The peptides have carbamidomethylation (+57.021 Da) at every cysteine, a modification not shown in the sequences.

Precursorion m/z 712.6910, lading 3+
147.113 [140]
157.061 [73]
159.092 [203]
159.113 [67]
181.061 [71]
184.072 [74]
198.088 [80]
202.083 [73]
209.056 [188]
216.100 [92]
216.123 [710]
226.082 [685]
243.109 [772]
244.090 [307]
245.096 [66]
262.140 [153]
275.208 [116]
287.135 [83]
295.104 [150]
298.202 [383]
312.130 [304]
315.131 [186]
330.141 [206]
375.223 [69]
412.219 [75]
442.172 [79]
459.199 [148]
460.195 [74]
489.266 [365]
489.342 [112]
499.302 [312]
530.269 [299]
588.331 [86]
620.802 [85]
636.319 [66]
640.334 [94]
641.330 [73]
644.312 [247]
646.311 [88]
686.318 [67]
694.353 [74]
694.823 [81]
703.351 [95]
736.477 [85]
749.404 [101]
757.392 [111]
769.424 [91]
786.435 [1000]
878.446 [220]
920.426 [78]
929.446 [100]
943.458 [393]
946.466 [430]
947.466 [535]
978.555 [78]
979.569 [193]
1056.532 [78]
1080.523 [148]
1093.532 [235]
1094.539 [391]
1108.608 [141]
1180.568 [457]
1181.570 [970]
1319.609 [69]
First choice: [Formyl]-QRPGQGLEWIGEINPSNGR (confidence 0.30)
Measured neutral mass: 2135.051 Da
Assignments: 530.269 y5+ | 644.312 y6+ | 757.392 y7+ | 943.458 y9+ | 157.061 b1+ | 1080.523 b9+ | 159.092 imm(W)

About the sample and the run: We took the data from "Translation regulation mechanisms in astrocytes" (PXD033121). The sample was obtained from Mus musculus. The peptides result from digestion with trypsin. Run on Q Exactive HF, fragmented with HCD.